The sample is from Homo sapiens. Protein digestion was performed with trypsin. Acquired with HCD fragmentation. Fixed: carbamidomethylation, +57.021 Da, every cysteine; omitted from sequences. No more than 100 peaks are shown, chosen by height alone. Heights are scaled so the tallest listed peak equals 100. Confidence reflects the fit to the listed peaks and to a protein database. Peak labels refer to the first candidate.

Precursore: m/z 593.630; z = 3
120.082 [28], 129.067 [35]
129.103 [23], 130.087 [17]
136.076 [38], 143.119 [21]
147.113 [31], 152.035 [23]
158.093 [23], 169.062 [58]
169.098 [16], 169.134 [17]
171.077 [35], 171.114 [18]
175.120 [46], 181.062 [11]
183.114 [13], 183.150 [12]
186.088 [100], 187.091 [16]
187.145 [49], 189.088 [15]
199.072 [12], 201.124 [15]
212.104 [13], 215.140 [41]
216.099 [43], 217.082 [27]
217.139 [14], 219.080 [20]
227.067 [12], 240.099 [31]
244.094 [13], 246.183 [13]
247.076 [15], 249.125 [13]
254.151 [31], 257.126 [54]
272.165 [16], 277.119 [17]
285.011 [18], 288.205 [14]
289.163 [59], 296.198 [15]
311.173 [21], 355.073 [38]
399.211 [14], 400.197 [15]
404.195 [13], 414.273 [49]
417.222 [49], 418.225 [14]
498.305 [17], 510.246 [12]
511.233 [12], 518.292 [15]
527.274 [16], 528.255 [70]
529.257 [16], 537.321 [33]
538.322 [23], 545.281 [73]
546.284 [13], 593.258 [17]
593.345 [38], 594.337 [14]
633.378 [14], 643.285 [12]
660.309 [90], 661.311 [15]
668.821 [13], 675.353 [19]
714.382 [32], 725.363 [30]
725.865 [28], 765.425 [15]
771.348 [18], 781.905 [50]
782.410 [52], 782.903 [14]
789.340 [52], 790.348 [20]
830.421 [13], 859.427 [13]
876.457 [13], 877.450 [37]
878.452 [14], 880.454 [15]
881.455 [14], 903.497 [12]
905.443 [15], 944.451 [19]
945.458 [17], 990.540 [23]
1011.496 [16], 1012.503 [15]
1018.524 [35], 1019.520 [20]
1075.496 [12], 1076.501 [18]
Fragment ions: 175.120 -> y1, 289.163 -> y3, 417.222 -> y4, 545.281 -> y5, 660.309 -> y6, 668.821 -> y11++, 725.363 -> y12++, 781.905 -> y13++, 217.082 -> b2, 714.382 -> b6, 877.450 -> b7, 990.540 -> b8, 158.093 -> y1-NH3, 399.211 -> y4-H2O, 400.197 -> y4-NH3, 528.255 -> y5-NH3, 643.285 -> y6-NH3, 771.348 -> y7-H2O, 830.421 -> y14-H2O++, 199.072 -> b2-H2O, 859.427 -> b7-H2O, 189.088 -> a2, 498.305 -> int(N[+0.9840]IIR), 136.076 -> imm(Y), 418.225 -> y4 M+1, 529.257 -> y5-NH3 M+1, 546.284 -> y5 M+1, 661.311 -> y6 M+1, 725.865 -> y12++ M+1, 782.410 -> y13++ M+1, 878.452 -> b7 M+1
Candidate: TN[+0.9840]IIRDYLEDQQGGR, confident
Explained intensity: 37%; Cleavages seen: 11 of 14; Protein: Squalene synthase (FDFT1, P37268); Protein positions: 214-228; Taxon: Homo sapiens